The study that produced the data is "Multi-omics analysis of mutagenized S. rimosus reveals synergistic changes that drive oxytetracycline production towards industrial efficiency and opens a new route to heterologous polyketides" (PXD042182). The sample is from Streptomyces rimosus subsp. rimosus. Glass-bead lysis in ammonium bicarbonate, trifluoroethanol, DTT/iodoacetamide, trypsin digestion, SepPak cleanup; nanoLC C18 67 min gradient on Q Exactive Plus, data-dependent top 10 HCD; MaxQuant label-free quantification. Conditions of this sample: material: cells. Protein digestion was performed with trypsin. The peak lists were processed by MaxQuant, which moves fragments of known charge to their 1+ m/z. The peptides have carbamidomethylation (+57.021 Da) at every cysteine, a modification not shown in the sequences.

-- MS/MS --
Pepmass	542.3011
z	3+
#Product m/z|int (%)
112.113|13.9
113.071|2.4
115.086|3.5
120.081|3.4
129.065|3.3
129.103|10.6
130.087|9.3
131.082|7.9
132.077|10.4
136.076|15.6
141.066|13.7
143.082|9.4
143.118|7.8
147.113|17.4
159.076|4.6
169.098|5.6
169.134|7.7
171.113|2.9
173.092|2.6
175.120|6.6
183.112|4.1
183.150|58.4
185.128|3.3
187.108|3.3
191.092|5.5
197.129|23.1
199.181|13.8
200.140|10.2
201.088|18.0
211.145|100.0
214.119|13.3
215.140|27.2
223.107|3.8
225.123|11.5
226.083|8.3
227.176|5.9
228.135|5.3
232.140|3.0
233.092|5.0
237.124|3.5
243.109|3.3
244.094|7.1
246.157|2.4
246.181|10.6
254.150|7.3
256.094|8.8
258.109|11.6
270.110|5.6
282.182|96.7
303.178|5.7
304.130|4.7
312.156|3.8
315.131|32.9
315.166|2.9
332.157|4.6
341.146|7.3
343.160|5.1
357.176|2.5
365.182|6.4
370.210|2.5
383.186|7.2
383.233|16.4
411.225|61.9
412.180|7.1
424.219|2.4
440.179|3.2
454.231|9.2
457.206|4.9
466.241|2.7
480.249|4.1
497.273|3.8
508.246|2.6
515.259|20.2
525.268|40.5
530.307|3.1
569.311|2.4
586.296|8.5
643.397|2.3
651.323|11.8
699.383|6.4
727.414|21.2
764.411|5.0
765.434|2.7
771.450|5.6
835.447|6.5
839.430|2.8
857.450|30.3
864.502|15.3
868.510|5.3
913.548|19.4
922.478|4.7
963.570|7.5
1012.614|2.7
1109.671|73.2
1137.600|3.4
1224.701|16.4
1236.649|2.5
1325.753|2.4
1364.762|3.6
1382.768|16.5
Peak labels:
147.113 y1
246.181 y2
913.548 y8
1012.614 y9
1109.671 y10
1224.701 y11
1325.753 y12
1382.768 y13
129.103 y1-18
130.087 y1-17
1364.762 y13-18
225.123 b2-18
215.140 a2
Proposed peptide: ELGTDPVSERPVVVK
Probability correct: 0.99
PTMs: none
Molecular formula: C71H121N19O24
Monoisotopic mass: 1623.8832 Da
Mass error: -1.1 ppm
Share of listed intensity explained: 19%
Protein: DNA topoisomerase 1 (topA, A0ABY3Z1Z7)
Residues: 830-844
Protein's organism: Streptomyces rimosus